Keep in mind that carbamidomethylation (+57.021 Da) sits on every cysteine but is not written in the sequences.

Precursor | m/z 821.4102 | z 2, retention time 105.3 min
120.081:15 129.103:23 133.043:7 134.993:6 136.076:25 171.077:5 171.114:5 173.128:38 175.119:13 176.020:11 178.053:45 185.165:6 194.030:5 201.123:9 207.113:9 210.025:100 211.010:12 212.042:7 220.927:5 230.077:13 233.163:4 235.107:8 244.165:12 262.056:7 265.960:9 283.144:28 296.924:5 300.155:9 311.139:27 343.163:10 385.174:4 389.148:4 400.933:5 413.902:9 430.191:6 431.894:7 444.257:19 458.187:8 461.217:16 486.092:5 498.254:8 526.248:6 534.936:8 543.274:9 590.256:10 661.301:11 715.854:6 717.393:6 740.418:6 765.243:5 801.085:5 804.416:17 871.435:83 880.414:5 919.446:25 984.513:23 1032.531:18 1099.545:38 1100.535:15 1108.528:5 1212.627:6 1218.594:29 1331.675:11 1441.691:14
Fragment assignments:
129.103	y1-H2O
133.043	imm(C(cam))
173.128	a2
201.123	b2
244.165	y2
343.163	internal DNL
430.191	b4
458.187	internal DNLD
461.217	y4
526.248	b5-NH3
543.274	b5
590.256	y5
661.301	y6
871.435	y8
984.513	y9
1099.545	y10
1212.627	y11
1441.691	y13
Candidate sequences:
1) TVDNLDLPLAEGCPK (0.99)
Intensity explained: 35%
Bond coverage: 9 of 14
Measured neutral mass: 1640.806 Da
Stretches of unproven order: T1-V2, D3-N4, P8-L9, G12-C13, P14-K15

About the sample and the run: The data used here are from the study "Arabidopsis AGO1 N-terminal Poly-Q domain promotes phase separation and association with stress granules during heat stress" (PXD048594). Source organism: Arabidopsis thaliana. Experimental condition: material: seedlings, GFP immunoprecipitate. The enzyme used for digestion was trypsin. Analysis was carried out on Q Exactive Plus.